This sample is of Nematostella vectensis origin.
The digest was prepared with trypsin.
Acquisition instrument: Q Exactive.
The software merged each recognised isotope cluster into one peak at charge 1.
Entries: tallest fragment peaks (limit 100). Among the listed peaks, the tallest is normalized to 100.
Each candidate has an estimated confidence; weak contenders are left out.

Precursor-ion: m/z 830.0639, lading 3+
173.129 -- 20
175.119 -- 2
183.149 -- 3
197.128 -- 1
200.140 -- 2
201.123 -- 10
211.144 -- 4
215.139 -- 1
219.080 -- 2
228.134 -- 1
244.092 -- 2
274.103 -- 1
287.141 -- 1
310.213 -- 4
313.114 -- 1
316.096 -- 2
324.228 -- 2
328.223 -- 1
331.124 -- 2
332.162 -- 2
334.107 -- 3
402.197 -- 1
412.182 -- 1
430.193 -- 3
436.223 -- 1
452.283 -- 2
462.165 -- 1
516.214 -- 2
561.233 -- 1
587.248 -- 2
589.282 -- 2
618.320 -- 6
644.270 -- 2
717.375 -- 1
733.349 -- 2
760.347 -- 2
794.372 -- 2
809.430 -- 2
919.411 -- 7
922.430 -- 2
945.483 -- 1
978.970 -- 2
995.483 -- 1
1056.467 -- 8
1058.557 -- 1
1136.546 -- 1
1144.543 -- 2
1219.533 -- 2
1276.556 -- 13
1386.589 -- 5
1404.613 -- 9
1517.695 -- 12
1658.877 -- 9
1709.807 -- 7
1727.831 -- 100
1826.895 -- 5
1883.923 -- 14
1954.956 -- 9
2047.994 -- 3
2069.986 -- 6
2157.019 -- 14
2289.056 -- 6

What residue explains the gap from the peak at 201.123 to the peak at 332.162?
The gap equals 131.039 and corresponds to methionine (M), which has a residue mass of 131.040.

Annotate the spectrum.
[(175.119, "y1"), (618.320, "y5"), (733.349, "y6"), (919.411, "y8"), (1056.467, "y9"), (1219.533, "y10"), (1276.556, "y11"), (1404.613, "y12"), (1517.695, "y13"), (1727.831, "y15"), (1826.895, "y16"), (1883.923, "y17"), (1954.956, "y18"), (2069.986, "y19"), (2157.019, "y20"), (1144.543, "y21^2"), (201.123, "b2"), (332.162, "b3"), (516.214, "b5-H2O"), (587.248, "b6-H2O"), (644.270, "b7-H2O"), (173.129, "a2"), (183.149, "int. PI-CO"), (197.128, "int. VP"), (211.144, "int. PI"), (219.080, "int. MS"), (228.134, "int. AGV"), (244.092, "int. DQ"), (274.103, "int. SDA"), (310.213, "int. VPI"), (313.114, "int. DQS-H2O"), (316.096, "int. MSD-H2O"), (324.228, "int. PII"), (331.124, "int. DQS"), (334.107, "int. MSD"), (430.193, "int. DQSV"), (452.283, "int. PIIQ")]

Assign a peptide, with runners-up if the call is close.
{"SIMSDAGVPIIQGYHGEDQSVER": 0.99}

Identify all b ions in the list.
b2 and b3.

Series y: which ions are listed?
y1, y5, y6, y8, y9, y10, y11, y12, y13, y15, y16, y17, y18, y19, y20 and y21.